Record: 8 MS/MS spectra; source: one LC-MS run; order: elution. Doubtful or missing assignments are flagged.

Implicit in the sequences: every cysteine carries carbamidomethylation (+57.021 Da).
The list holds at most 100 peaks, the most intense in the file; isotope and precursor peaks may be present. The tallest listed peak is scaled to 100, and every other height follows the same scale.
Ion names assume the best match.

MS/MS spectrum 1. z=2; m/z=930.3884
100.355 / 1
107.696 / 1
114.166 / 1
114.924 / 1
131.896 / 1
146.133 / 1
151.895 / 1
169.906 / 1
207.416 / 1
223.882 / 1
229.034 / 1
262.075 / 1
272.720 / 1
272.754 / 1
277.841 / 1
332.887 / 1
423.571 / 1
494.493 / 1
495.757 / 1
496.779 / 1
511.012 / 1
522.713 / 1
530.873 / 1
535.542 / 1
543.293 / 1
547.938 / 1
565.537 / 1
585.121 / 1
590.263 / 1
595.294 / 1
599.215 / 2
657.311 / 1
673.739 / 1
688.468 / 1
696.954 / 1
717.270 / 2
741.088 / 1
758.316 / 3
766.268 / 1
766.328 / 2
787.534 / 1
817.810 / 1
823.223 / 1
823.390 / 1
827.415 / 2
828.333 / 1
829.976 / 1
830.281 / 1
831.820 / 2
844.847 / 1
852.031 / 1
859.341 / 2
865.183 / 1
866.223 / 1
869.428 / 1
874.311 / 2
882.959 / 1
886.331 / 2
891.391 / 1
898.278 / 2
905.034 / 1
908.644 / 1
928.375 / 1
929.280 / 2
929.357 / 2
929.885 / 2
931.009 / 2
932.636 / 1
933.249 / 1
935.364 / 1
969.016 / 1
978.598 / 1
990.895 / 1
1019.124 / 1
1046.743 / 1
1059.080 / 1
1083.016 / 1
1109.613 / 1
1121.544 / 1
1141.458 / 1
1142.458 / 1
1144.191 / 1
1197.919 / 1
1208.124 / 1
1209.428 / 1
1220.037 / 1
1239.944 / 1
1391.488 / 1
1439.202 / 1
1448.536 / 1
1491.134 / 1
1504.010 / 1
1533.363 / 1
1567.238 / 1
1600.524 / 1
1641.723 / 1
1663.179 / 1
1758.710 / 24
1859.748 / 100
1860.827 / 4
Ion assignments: none made
Peptide: unknown

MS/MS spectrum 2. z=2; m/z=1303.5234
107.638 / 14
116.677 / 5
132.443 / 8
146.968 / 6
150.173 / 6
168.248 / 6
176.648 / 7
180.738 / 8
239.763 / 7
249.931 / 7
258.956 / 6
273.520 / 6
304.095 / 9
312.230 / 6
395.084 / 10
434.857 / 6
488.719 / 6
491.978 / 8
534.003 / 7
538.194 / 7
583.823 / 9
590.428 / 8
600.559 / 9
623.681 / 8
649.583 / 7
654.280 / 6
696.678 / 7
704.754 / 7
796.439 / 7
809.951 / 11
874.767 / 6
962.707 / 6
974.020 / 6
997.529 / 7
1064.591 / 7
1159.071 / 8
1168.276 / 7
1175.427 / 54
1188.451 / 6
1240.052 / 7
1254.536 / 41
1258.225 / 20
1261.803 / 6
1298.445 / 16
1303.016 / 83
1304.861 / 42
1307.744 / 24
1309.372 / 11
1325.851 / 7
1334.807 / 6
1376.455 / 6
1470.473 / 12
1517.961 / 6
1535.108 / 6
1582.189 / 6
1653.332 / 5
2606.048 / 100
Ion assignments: none made
Peptide: no peptide assigned

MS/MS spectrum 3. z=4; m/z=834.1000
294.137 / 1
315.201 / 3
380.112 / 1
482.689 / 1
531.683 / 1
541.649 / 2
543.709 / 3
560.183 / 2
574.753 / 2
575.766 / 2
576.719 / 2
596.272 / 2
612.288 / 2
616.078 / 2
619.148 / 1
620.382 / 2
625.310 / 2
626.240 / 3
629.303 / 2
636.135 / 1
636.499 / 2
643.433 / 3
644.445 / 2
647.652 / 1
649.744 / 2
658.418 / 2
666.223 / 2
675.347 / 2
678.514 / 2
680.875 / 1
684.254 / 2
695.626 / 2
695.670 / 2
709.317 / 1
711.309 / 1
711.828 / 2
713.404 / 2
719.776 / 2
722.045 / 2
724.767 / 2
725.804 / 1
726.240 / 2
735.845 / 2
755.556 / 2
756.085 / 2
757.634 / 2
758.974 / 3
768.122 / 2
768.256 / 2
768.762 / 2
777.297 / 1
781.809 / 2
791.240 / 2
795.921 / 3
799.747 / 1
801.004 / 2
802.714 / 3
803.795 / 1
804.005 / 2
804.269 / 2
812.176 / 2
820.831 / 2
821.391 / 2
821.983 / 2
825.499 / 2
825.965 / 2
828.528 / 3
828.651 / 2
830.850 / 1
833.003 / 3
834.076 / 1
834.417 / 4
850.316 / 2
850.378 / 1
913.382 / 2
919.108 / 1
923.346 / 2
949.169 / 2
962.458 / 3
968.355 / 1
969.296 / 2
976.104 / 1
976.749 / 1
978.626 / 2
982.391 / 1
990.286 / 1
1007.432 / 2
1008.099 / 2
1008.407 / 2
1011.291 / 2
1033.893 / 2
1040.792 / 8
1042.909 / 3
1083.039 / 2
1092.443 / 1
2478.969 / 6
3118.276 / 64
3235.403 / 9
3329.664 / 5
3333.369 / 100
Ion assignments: none made
Peptide: no reliable match

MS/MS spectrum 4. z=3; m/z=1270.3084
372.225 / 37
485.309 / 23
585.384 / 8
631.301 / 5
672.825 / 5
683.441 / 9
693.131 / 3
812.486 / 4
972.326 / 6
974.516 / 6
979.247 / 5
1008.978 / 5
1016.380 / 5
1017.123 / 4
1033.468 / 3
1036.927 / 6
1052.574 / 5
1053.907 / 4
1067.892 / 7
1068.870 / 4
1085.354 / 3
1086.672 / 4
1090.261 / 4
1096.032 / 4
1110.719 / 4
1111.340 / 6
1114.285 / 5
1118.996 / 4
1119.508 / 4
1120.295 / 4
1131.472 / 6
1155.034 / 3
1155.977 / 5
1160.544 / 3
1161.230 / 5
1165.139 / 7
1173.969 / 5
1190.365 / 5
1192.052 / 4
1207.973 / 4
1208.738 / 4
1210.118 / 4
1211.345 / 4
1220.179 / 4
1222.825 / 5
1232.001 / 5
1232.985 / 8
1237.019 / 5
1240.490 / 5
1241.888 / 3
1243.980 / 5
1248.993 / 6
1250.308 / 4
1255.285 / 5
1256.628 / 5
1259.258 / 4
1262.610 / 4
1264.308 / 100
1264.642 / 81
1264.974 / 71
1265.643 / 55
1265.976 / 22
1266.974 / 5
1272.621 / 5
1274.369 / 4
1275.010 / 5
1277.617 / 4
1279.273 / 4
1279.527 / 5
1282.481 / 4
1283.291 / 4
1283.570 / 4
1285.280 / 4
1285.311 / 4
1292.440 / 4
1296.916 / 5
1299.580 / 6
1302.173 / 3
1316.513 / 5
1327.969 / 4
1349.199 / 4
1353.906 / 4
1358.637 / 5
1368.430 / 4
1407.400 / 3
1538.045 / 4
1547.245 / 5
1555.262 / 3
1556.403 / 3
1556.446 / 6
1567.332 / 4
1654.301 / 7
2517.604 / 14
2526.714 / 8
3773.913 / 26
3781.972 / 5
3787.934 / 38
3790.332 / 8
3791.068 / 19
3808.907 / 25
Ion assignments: none made
Peptide: not identified

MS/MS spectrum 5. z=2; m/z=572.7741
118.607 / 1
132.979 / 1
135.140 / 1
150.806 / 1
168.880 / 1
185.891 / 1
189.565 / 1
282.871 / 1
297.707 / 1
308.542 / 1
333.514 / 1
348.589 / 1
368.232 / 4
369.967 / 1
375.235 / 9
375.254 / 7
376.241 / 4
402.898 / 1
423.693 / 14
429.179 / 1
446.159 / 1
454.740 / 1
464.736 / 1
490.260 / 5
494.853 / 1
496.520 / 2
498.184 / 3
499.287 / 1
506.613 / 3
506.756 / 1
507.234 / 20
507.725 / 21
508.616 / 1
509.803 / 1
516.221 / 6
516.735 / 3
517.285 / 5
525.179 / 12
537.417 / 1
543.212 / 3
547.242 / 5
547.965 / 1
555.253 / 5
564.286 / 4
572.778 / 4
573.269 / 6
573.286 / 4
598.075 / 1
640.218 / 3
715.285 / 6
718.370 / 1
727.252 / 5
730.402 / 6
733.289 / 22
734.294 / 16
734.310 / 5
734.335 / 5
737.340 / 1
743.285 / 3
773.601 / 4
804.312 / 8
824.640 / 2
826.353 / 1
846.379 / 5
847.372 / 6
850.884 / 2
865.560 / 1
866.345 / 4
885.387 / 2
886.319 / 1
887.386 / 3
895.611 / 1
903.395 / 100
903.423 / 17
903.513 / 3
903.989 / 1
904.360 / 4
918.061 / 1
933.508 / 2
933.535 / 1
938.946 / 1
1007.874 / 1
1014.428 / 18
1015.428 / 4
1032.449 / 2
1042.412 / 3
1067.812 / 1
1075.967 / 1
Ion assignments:
y3: 375.235
y3 M+1: 376.241
y6++: 423.693
y4: 490.260
y8-H2O++: 507.234
y8-NH3++: 507.725
y5-H2O: 715.285
y5: 733.289
y5 M+1: 734.294
y6: 846.379
y7-H2O: 885.387
y7: 903.395
y8-NH3: 1014.428
y8-NH3 M+1: 1015.428
Peptide: LQGLY[Phospho]DSLR (0.95)
Formula: C47H78N13O18P; Monoisotopic mass: 1143.5325 Da; Precursor mass error: +1.0 ppm; Bonds covered: 5 of 8; Protein: E3 ubiquitin-protein ligase CCNB1IP1 (CCNB1IP1, Q9NPC3); Location: 174-182; Order not fixed by the main ion series: L1-Q2, S7-R9

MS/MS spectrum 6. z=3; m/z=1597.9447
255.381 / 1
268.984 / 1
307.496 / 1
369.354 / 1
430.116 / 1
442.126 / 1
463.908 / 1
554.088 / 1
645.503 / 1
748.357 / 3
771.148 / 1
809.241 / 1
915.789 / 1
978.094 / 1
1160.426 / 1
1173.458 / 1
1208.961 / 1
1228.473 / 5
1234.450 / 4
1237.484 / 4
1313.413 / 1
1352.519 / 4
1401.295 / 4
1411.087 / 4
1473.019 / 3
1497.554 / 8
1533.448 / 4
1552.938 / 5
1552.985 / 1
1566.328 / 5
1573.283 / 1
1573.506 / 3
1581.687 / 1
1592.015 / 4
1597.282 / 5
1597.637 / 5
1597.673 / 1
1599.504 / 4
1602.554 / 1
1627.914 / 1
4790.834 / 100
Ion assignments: none made
Peptide: no peptide assigned

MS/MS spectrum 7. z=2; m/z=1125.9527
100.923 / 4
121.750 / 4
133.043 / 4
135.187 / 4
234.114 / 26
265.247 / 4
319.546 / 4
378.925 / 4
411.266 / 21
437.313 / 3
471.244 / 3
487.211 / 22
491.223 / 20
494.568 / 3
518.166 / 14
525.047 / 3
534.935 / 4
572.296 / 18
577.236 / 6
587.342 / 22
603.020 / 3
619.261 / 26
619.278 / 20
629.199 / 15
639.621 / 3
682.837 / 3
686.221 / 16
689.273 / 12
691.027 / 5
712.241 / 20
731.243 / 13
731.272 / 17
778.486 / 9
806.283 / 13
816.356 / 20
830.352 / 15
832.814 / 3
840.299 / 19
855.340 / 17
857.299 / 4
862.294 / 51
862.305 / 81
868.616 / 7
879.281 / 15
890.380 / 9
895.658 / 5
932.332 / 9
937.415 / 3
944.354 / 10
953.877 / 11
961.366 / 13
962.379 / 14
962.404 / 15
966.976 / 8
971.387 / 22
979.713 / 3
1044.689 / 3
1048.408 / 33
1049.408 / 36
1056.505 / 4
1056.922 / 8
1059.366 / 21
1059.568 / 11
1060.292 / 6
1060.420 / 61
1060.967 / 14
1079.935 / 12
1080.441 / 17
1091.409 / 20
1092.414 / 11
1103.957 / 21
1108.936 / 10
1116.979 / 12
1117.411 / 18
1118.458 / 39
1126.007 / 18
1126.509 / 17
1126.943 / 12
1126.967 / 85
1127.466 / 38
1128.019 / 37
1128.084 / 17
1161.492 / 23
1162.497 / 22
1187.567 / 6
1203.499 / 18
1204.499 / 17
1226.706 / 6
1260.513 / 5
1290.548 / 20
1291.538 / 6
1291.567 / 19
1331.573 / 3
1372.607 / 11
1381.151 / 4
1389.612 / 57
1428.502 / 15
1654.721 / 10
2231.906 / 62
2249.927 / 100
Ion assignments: none made
Peptide: none found

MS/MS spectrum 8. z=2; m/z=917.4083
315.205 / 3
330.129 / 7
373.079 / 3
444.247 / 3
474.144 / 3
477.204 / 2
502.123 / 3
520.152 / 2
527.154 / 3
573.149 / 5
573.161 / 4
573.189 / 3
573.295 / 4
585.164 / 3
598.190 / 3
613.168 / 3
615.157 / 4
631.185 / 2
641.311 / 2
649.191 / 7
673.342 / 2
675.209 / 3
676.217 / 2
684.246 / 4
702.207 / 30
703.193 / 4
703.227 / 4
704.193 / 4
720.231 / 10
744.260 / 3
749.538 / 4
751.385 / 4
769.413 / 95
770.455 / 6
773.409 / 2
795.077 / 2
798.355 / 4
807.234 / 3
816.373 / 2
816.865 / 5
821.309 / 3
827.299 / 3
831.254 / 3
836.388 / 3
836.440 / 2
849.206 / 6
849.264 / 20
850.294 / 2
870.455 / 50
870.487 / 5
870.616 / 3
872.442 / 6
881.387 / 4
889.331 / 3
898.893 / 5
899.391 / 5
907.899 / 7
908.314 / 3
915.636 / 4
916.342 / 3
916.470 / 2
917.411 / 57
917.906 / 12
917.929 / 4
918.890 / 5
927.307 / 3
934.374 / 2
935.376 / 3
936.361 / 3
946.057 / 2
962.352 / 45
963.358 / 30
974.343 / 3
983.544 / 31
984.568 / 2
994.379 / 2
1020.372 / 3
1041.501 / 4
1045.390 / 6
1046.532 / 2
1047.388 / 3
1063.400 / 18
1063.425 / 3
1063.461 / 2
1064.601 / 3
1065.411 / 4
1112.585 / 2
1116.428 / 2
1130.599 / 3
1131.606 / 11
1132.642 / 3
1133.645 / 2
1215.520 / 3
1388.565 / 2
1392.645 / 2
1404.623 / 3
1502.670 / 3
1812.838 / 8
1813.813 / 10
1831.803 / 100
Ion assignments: none made
Peptide: no peptide assigned

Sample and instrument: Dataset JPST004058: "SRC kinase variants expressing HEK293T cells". Taxon: Homo sapiens. Sample conditions: strain: HEK293T; material: cell lysate; extract: TiO2 phosphopeptide enrichment. Protein digestion was performed with trypsin.